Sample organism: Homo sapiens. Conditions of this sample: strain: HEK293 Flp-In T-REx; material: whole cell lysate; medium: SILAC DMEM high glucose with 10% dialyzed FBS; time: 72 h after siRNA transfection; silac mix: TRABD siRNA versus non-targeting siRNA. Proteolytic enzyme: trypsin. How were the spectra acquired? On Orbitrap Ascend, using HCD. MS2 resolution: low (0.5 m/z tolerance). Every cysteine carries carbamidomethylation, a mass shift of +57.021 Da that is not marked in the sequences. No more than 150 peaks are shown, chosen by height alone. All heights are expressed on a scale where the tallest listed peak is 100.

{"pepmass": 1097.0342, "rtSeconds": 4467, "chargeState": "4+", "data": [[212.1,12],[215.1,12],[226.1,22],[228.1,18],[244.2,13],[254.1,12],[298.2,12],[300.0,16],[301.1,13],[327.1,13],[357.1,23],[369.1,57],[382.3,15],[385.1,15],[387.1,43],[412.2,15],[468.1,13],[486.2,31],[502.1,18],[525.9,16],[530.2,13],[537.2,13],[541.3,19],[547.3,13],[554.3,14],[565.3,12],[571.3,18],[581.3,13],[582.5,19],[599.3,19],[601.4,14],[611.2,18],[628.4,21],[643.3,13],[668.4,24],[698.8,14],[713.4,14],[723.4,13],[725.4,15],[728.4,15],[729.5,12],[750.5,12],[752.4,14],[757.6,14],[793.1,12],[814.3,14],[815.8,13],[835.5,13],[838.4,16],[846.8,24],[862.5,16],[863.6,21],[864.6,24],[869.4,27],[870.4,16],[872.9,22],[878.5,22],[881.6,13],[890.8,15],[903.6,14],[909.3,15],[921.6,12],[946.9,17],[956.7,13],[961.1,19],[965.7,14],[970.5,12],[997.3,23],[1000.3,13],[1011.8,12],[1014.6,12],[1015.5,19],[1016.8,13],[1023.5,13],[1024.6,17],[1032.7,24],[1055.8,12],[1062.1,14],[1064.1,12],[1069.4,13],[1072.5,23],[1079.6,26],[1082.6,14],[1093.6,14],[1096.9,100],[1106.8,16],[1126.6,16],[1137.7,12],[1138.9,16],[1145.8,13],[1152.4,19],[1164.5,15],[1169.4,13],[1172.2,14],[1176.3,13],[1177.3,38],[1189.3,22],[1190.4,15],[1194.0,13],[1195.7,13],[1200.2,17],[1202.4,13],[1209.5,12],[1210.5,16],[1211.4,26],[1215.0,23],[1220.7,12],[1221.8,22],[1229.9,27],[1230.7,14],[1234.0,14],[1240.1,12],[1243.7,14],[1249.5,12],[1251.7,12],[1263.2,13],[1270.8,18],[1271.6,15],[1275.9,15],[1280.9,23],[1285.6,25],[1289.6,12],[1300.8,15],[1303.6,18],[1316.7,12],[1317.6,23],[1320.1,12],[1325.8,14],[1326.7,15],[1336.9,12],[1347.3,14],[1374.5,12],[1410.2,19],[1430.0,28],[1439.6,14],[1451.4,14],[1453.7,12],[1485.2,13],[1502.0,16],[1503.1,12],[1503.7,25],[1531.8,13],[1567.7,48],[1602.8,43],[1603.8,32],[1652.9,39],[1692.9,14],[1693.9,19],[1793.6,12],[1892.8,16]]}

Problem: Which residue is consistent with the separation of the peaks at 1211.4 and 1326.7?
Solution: Gap of 115.3 observed, consistent with residue mass 115.0 for aspartate (D).

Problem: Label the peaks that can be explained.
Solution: y2 212.1; y4 412.2; y6 628.4; y8 864.6; y11 1211.4; y12 1326.7; y17 1892.8; y20++ 1152.4; y22++ 1229.9; y23++ 1303.6; y25++ 1410.2; y27++ 1503.7; y28++ 1567.7; y29+++ 1069.4; y30++ 1652.9; y32+++ 1177.3; y36+++ 1300.8; b3 387.1; b4 486.2; b5 599.3; b12 1251.7; b3-H2O 369.1; b5-H2O 581.3; b25-H2O++ 1347.3

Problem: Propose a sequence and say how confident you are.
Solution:
  EEQVISLGPQVAEGENVFGVCHIFASFNDTFVHVTDLSGK[Label:13C(6)15N(2)] - 0.99

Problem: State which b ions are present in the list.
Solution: b3, b4, b5 and b12.

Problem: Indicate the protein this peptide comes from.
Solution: Small ribosomal subunit protein uS11 (RPS14, P62263), residues 11 to 50.